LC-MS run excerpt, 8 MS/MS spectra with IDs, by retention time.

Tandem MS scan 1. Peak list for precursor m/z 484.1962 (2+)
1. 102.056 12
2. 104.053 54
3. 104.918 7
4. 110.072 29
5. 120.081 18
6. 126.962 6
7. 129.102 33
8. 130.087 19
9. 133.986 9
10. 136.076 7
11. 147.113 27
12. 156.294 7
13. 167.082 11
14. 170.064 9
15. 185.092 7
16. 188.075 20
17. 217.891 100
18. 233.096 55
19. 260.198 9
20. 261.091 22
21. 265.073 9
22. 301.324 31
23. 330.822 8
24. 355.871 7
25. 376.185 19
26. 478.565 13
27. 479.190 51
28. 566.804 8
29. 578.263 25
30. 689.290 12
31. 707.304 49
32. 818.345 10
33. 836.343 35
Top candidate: MEEVCGGDK 99%
Peak identities:
1. 102.056 12 immonium E
2. 104.053 54 immonium M
3. 104.918 7 ?
4. 110.072 29 ?
5. 120.081 18 ?
6. 126.962 6 ?
7. 129.102 33 y1-H2O
8. 130.087 19 y1-NH3
9. 133.986 9 ?
10. 136.076 7 ?
11. 147.113 27 y1
12. 156.294 7 ?
13. 167.082 11 ?
14. 170.064 9 ?
15. 185.092 7 ?
16. 188.075 20 ?
17. 217.891 100 ?
18. 233.096 55 a2
19. 260.198 9 ?
20. 261.091 22 b2
21. 265.073 9 ?
22. 301.324 31 ?
23. 330.822 8 ?
24. 355.871 7 ?
25. 376.185 19 y4
26. 478.565 13 ?
27. 479.190 51 y5
28. 566.804 8 ?
29. 578.263 25 y6
30. 689.290 12 y7-H2O
31. 707.304 49 y7
32. 818.345 10 y8-H2O
33. 836.343 35 y8

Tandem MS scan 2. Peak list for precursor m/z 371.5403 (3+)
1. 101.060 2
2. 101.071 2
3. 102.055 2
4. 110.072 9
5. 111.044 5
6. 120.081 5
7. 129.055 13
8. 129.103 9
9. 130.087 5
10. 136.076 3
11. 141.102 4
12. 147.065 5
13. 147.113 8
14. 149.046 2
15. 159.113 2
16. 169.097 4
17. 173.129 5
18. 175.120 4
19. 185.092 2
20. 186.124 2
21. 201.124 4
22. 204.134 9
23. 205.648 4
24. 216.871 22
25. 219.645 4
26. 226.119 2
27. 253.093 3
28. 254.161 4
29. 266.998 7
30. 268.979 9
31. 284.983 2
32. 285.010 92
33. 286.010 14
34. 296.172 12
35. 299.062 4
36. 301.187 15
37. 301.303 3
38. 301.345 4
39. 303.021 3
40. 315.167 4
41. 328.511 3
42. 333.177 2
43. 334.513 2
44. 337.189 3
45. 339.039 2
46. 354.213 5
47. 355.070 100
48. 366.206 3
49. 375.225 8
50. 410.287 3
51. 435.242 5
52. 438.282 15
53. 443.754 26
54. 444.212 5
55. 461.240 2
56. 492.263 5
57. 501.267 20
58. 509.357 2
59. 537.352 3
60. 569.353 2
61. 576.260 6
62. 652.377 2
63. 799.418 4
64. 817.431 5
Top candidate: PRIAVDQEGK 90%
Peak identities:
1. 101.060 2 ?
2. 101.071 2 immonium Q
3. 102.055 2 immonium E
4. 110.072 9 ?
5. 111.044 5 ?
6. 120.081 5 ?
7. 129.055 13 ?
8. 129.103 9 y1-H2O
9. 130.087 5 y1-NH3
10. 136.076 3 ?
11. 141.102 4 ?
12. 147.065 5 ?
13. 147.113 8 y1
14. 149.046 2 ?
15. 159.113 2 ?
16. 169.097 4 ?
17. 173.129 5 ?
18. 175.120 4 b3-H2O++
19. 185.092 2 ?
20. 186.124 2 y2-H2O
21. 201.124 4 ?
22. 204.134 9 y2
23. 205.648 4 ?
24. 216.871 22 ?
25. 219.645 4 b4++
26. 226.119 2 ?
27. 253.093 3 ?
28. 254.161 4 b2
29. 266.998 7 ?
30. 268.979 9 ?
31. 284.983 2 ?
32. 285.010 92 ?
33. 286.010 14 ?
34. 296.172 12 ?
35. 299.062 4 ?
36. 301.187 15 ?
37. 301.303 3 ?
38. 301.345 4 ?
39. 303.021 3 ?
40. 315.167 4 y3-H2O
41. 328.511 3 ?
42. 333.177 2 y3
43. 334.513 2 ?
44. 337.189 3 ?
45. 339.039 2 ?
46. 354.213 5 ?
47. 355.070 100 ?
48. 366.206 3 ?
49. 375.225 8 ?
50. 410.287 3 a4
51. 435.242 5 ?
52. 438.282 15 b4
53. 443.754 26 ?
54. 444.212 5 y4-NH3
55. 461.240 2 y4
56. 492.263 5 ?
57. 501.267 20 ?
58. 509.357 2 a5
59. 537.352 3 b5
60. 569.353 2 ?
61. 576.260 6 y5
62. 652.377 2 b6
63. 799.418 4 ?
64. 817.431 5 ?

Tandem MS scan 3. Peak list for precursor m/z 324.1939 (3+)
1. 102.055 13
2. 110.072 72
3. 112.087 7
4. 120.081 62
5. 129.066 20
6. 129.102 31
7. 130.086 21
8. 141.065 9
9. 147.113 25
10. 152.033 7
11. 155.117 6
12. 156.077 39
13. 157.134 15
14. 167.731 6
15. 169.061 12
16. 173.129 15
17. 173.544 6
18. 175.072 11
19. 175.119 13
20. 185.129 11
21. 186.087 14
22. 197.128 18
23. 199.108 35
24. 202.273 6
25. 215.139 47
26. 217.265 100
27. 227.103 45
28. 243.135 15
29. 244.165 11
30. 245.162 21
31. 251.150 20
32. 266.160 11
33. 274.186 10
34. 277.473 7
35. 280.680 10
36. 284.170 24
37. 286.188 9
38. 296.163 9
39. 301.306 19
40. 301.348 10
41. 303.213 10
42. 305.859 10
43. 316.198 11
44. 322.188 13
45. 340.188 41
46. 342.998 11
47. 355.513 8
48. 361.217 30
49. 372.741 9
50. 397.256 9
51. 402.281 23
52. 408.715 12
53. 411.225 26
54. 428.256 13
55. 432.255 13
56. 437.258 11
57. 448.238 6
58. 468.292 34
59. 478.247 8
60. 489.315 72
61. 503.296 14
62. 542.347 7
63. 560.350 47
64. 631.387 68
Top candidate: PELAASVRK 99%
Peak identities:
1. 102.055 13 immonium E
2. 110.072 72 ?
3. 112.087 7 immonium R-NH3
4. 120.081 62 ?
5. 129.066 20 ?
6. 129.102 31 y1-H2O
7. 130.086 21 y1-NH3
8. 141.065 9 ?
9. 147.113 25 y1
10. 152.033 7 ?
11. 155.117 6 ?
12. 156.077 39 ?
13. 157.134 15 ?
14. 167.731 6 ?
15. 169.061 12 ?
16. 173.129 15 ?
17. 173.544 6 ?
18. 175.072 11 ?
19. 175.119 13 ?
20. 185.129 11 ?
21. 186.087 14 ?
22. 197.128 18 ?
23. 199.108 35 a2
24. 202.273 6 ?
25. 215.139 47 ?
26. 217.265 100 ?
27. 227.103 45 b2
28. 243.135 15 ?
29. 244.165 11 ?
30. 245.162 21 y4++
31. 251.150 20 ?
32. 266.160 11 ?
33. 274.186 10 ?
34. 277.473 7 ?
35. 280.680 10 y5++
36. 284.170 24 ?
37. 286.188 9 y2-NH3
38. 296.163 9 ?
39. 301.306 19 ?
40. 301.348 10 ?
41. 303.213 10 y2
42. 305.859 10 ?
43. 316.198 11 y6++
44. 322.188 13 ?
45. 340.188 41 b3
46. 342.998 11 ?
47. 355.513 8 ?
48. 361.217 30 ?
49. 372.741 9 y7++
50. 397.256 9 ?
51. 402.281 23 y3
52. 408.715 12 ?
53. 411.225 26 b4
54. 428.256 13 y8-H2O++
55. 432.255 13 ?
56. 437.258 11 y8++
57. 448.238 6 ?
58. 468.292 34 ?
59. 478.247 8 ?
60. 489.315 72 y4
61. 503.296 14 ?
62. 542.347 7 y5-H2O
63. 560.350 47 y5
64. 631.387 68 y6

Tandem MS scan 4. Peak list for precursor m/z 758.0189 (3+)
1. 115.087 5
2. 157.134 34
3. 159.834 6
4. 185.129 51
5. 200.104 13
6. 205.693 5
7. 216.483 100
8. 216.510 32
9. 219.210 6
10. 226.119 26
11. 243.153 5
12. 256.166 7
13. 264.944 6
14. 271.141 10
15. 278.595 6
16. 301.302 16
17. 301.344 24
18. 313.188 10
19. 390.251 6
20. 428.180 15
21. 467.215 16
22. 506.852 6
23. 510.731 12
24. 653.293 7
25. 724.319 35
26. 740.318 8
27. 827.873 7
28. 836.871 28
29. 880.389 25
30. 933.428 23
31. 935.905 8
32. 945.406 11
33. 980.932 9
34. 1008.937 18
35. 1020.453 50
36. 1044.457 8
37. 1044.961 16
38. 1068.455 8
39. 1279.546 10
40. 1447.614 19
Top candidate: LAAGAESPQPASGN(deam)SPSEDDRSK 90%
Peak identities:
1. 115.087 5 ?
2. 157.134 34 a2
3. 159.834 6 ?
4. 185.129 51 b2
5. 200.104 13 internal-AAG
6. 205.693 5 ?
7. 216.483 100 ?
8. 216.510 32 ?
9. 219.210 6 ?
10. 226.119 26 internal-PQ
11. 243.153 5 ?
12. 256.166 7 b3
13. 264.944 6 ?
14. 271.141 10 internal-AAGA
15. 278.595 6 ?
16. 301.302 16 ?
17. 301.344 24 ?
18. 313.188 10 b4
19. 390.251 6 y3
20. 428.180 15 internal-PASGN(deam)
21. 467.215 16 y8++
22. 506.852 6 ?
23. 510.731 12 y9++
24. 653.293 7 ?
25. 724.319 35 y14++
26. 740.318 8 ?
27. 827.873 7 y16-H2O++
28. 836.871 28 y16++
29. 880.389 25 y17++
30. 933.428 23 y8
31. 935.905 8 y18-H2O++
32. 945.406 11 ?
33. 980.932 9 ?
34. 1008.937 18 y20++
35. 1020.453 50 y9
36. 1044.457 8 y21++
37. 1044.961 16 y21++ isotope
38. 1068.455 8 ?
39. 1279.546 10 y12
40. 1447.614 19 y14

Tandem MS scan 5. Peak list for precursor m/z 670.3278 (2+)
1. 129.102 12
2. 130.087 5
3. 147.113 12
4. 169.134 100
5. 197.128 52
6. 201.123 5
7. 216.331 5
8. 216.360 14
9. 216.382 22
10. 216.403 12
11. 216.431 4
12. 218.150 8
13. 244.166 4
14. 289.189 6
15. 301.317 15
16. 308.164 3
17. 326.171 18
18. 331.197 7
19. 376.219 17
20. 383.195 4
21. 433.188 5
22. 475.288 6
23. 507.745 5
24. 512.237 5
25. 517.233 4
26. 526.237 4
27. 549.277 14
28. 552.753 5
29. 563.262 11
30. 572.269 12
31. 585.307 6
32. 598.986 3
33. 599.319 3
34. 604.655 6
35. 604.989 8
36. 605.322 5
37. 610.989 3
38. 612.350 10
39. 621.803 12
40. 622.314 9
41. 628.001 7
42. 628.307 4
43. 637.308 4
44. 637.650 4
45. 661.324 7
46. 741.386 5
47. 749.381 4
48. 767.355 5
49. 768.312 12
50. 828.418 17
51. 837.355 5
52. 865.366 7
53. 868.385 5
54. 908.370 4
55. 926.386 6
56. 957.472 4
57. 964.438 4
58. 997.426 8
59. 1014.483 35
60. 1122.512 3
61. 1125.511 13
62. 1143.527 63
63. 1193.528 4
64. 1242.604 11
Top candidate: PVEGESEHVSAAK 99%
Peak identities:
1. 129.102 12 y1-H2O
2. 130.087 5 y1-NH3
3. 147.113 12 y1
4. 169.134 100 a2
5. 197.128 52 b2
6. 201.123 5 y2-NH3
7. 216.331 5 ?
8. 216.360 14 ?
9. 216.382 22 ?
10. 216.403 12 ?
11. 216.431 4 ?
12. 218.150 8 y2
13. 244.166 4 ?
14. 289.189 6 y3
15. 301.317 15 ?
16. 308.164 3 b3-H2O
17. 326.171 18 b3
18. 331.197 7 ?
19. 376.219 17 y4
20. 383.195 4 b4
21. 433.188 5 b8++
22. 475.288 6 y5
23. 507.745 5 y10++
24. 512.237 5 b5
25. 517.233 4 b10-H2O++
26. 526.237 4 b10++
27. 549.277 14 ?
28. 552.753 5 b11-H2O++
29. 563.262 11 y11-H2O++
30. 572.269 12 y11++
31. 585.307 6 ?
32. 598.986 3 ?
33. 599.319 3 ?
34. 604.655 6 ?
35. 604.989 8 ?
36. 605.322 5 ?
37. 610.989 3 ?
38. 612.350 10 y6
39. 621.803 12 y12++
40. 622.314 9 ?
41. 628.001 7 ?
42. 628.307 4 ?
43. 637.308 4 ?
44. 637.650 4 ?
45. 661.324 7 prec-H2O++
46. 741.386 5 y7
47. 749.381 4 ?
48. 767.355 5 ?
49. 768.312 12 ?
50. 828.418 17 y8
51. 837.355 5 ?
52. 865.366 7 b8
53. 868.385 5 ?
54. 908.370 4 ?
55. 926.386 6 ?
56. 957.472 4 y9
57. 964.438 4 b9
58. 997.426 8 ?
59. 1014.483 35 y10
60. 1122.512 3 b11
61. 1125.511 13 y11-H2O
62. 1143.527 63 y11
63. 1193.528 4 b12
64. 1242.604 11 y12

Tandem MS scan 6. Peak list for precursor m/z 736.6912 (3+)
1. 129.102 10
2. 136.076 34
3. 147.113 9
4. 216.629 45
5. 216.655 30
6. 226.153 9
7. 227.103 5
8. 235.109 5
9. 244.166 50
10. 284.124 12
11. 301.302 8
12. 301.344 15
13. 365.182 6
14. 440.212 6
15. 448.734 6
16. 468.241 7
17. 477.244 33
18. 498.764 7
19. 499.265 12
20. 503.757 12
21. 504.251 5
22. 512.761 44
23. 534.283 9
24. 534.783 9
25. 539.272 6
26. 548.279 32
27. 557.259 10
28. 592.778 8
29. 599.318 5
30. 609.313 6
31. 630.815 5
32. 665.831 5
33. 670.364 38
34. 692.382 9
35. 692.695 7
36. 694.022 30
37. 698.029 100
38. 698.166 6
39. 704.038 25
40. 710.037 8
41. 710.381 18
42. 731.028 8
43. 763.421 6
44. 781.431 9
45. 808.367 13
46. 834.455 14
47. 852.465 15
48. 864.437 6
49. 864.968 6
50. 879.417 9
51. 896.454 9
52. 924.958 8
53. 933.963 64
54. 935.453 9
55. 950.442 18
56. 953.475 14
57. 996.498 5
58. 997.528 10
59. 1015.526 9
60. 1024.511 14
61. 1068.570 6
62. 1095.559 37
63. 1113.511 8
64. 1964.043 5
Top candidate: LQRGGSAPEGAAYAAPRGSS(ph)PK 95%
Peak identities:
1. 129.102 10 y1-H2O
2. 136.076 34 immonium Y
3. 147.113 9 y1
4. 216.629 45 ?
5. 216.655 30 ?
6. 226.153 9 y2-H2O
7. 227.103 5 internal-PE
8. 235.109 5 internal-AY
9. 244.166 50 y2
10. 284.124 12 internal-PEG
11. 301.302 8 ?
12. 301.344 15 ?
13. 365.182 6 ?
14. 440.212 6 y8++
15. 448.734 6 b9++
16. 468.241 7 b10-H2O++
17. 477.244 33 b10++
18. 498.764 7 ?
19. 499.265 12 ?
20. 503.757 12 b11-H2O++
21. 504.251 5 b11-NH3++
22. 512.761 44 b11++
23. 534.283 9 ?
24. 534.783 9 ?
25. 539.272 6 b12-H2O++
26. 548.279 32 b12++
27. 557.259 10 y10++
28. 592.778 8 y11++
29. 599.318 5 b6
30. 609.313 6 ?
31. 630.815 5 ?
32. 665.831 5 ?
33. 670.364 38 b7
34. 692.382 9 ?
35. 692.695 7 ?
36. 694.022 30 ?
37. 698.029 100 ?
38. 698.166 6 ?
39. 704.038 25 prec-H3PO4+++
40. 710.037 8 ?
41. 710.381 18 y7-H3PO4
42. 731.028 8 prec-NH3+++
43. 763.421 6 ?
44. 781.431 9 y8-H3PO4
45. 808.367 13 y7
46. 834.455 14 ?
47. 852.465 15 y9-H3PO4
48. 864.437 6 ?
49. 864.968 6 ?
50. 879.417 9 y8
51. 896.454 9 b9
52. 924.958 8 ?
53. 933.963 64 b20-H3PO4++
54. 935.453 9 b10-H2O
55. 950.442 18 y9
56. 953.475 14 b10
57. 996.498 5 ?
58. 997.528 10 ?
59. 1015.526 9 y10-H3PO4
60. 1024.511 14 b11
61. 1068.570 6 ?
62. 1095.559 37 b12
63. 1113.511 8 y10
64. 1964.043 5 ?

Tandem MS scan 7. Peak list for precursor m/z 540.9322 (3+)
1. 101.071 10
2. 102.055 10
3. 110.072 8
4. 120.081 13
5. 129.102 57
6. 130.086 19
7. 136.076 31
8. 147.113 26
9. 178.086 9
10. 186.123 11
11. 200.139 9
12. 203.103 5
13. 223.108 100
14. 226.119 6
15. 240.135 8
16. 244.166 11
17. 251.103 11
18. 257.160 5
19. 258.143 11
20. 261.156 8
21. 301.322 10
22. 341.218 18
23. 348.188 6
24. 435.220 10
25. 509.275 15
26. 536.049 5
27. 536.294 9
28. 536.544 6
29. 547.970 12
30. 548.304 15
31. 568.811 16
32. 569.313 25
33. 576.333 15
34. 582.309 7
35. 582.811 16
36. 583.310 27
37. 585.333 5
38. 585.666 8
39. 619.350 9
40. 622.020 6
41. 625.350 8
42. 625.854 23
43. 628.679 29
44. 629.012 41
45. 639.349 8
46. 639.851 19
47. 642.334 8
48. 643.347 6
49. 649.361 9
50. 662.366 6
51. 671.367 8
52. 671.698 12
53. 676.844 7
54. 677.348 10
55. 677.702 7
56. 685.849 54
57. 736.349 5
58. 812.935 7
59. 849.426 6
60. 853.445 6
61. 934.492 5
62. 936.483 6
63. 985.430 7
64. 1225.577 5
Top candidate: SYSSDRIYTLSSNK 99%
Peak identities:
1. 101.071 10 ?
2. 102.055 10 ?
3. 110.072 8 ?
4. 120.081 13 ?
5. 129.102 57 y1-H2O
6. 130.086 19 y1-NH3
7. 136.076 31 immonium Y
8. 147.113 26 y1
9. 178.086 9 ?
10. 186.123 11 ?
11. 200.139 9 ?
12. 203.103 5 ?
13. 223.108 100 a2
14. 226.119 6 ?
15. 240.135 8 ?
16. 244.166 11 ?
17. 251.103 11 b2
18. 257.160 5 ?
19. 258.143 11 ?
20. 261.156 8 y2
21. 301.322 10 ?
22. 341.218 18 ?
23. 348.188 6 y3
24. 435.220 10 y4
25. 509.275 15 ?
26. 536.049 5 ?
27. 536.294 9 ?
28. 536.544 6 ?
29. 547.970 12 ?
30. 548.304 15 y5
31. 568.811 16 ?
32. 569.313 25 ?
33. 576.333 15 ?
34. 582.309 7 ?
35. 582.811 16 ?
36. 583.310 27 ?
37. 585.333 5 ?
38. 585.666 8 ?
39. 619.350 9 ?
40. 622.020 6 ?
41. 625.350 8 ?
42. 625.854 23 ?
43. 628.679 29 ?
44. 629.012 41 ?
45. 639.349 8 ?
46. 639.851 19 ?
47. 642.334 8 y11++
48. 643.347 6 ?
49. 649.361 9 ?
50. 662.366 6 ?
51. 671.367 8 ?
52. 671.698 12 ?
53. 676.844 7 y12-H2O++
54. 677.348 10 y12-H2O++ isotope
55. 677.702 7 ?
56. 685.849 54 y12++
57. 736.349 5 ?
58. 812.935 7 ?
59. 849.426 6 ?
60. 853.445 6 ?
61. 934.492 5 ?
62. 936.483 6 ?
63. 985.430 7 ?
64. 1225.577 5 ?

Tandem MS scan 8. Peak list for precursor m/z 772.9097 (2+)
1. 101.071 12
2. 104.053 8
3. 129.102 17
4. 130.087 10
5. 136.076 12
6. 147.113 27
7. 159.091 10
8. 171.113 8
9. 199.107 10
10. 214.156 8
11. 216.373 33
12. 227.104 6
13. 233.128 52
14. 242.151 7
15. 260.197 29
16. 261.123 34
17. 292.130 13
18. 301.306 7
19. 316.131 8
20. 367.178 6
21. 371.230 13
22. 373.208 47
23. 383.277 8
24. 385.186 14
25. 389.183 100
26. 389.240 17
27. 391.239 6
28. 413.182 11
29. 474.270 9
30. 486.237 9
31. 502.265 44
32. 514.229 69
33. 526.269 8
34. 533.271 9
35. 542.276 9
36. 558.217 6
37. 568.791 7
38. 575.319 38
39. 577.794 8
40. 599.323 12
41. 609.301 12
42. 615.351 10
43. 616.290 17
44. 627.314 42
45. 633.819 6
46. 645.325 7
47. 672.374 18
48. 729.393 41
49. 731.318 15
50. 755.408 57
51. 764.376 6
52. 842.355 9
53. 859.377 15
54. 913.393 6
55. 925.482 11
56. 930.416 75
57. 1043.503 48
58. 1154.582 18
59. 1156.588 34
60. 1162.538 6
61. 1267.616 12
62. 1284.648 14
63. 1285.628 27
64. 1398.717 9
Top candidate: ILRPGGSEDASAMLK 85%
Peak identities:
1. 101.071 12 ?
2. 104.053 8 immonium M
3. 129.102 17 y1-H2O
4. 130.087 10 y1-NH3
5. 136.076 12 ?
6. 147.113 27 y1
7. 159.091 10 ?
8. 171.113 8 ?
9. 199.107 10 ?
10. 214.156 8 ?
11. 216.373 33 ?
12. 227.104 6 ?
13. 233.128 52 ?
14. 242.151 7 ?
15. 260.197 29 y2
16. 261.123 34 ?
17. 292.130 13 ?
18. 301.306 7 ?
19. 316.131 8 ?
20. 367.178 6 ?
21. 371.230 13 ?
22. 373.208 47 ?
23. 383.277 8 b3
24. 385.186 14 ?
25. 389.183 100 ?
26. 389.240 17 ?
27. 391.239 6 y3
28. 413.182 11 ?
29. 474.270 9 ?
30. 486.237 9 ?
31. 502.265 44 ?
32. 514.229 69 ?
33. 526.269 8 ?
34. 533.271 9 b11-H2O++
35. 542.276 9 b11++
36. 558.217 6 ?
37. 568.791 7 b12-H2O++
38. 575.319 38 ?
39. 577.794 8 b12++
40. 599.323 12 ?
41. 609.301 12 ?
42. 615.351 10 ?
43. 616.290 17 ?
44. 627.314 42 ?
45. 633.819 6 ?
46. 645.325 7 ?
47. 672.374 18 ?
48. 729.393 41 ?
49. 731.318 15 ?
50. 755.408 57 ?
51. 764.376 6 ?
52. 842.355 9 ?
53. 859.377 15 ?
54. 913.393 6 ?
55. 925.482 11 b9
56. 930.416 75 ?
57. 1043.503 48 ?
58. 1154.582 18 b12
59. 1156.588 34 ?
60. 1162.538 6 y12
61. 1267.616 12 b13-H2O
62. 1284.648 14 ?
63. 1285.628 27 b13
64. 1398.717 9 b14

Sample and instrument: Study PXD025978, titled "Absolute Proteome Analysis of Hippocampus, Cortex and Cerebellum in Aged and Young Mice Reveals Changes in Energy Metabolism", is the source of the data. Sample origin: Mus musculus. Sample conditions: strain: C57BL/10J; extract: SDS lysate, MED FASP LysC and trypsin digest. The peptides result from digestion with trypsin. Fragmentation: HCD; instrument: Q Exactive HF.